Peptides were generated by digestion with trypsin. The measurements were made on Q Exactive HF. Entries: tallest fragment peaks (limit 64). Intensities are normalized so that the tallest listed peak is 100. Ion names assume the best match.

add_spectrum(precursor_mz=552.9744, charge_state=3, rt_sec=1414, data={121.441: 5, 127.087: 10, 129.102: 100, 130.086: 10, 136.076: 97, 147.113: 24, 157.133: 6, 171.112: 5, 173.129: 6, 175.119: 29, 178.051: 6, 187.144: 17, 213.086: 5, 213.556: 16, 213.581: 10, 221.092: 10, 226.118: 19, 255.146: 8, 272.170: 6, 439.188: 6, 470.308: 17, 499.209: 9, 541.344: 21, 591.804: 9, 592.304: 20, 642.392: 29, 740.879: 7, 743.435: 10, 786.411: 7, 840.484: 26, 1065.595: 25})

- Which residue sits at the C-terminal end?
  It is arginine (R).

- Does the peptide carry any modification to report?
  No.

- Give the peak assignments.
  175.119 [y1 +R] | 272.170 [y2 +P] | 470.308 [y4 +VV] | 541.344 [y5 +A] | 642.392 [y6 +T] | 743.435 [y7 +T] | 840.484 [y8 +P] | 1065.595 [y10 +PQ] | 221.092 [b2 +YG] | 592.304 [b5 +DKK] | 255.146 [y2-NH3] | 171.112 [internal AV] | 226.118 [internal PQ] | 136.076 [imm Y]

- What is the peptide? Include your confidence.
  YGDKKPQPTTAVVPR
Estimated probability: 99%

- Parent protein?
  TAR DNA-binding protein 43 (DPMN_175724, A0A9D4E8P3), residues 264 to 278.

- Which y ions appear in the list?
  y1, y2, y4, y5, y6, y7, y8 and y10.

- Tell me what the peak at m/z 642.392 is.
  The peak at m/z 642.392 comes from y6, that is, the last 6 residues (TAVVPR), charge 1+.

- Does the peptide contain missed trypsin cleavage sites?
  The peptide has 1, after K4.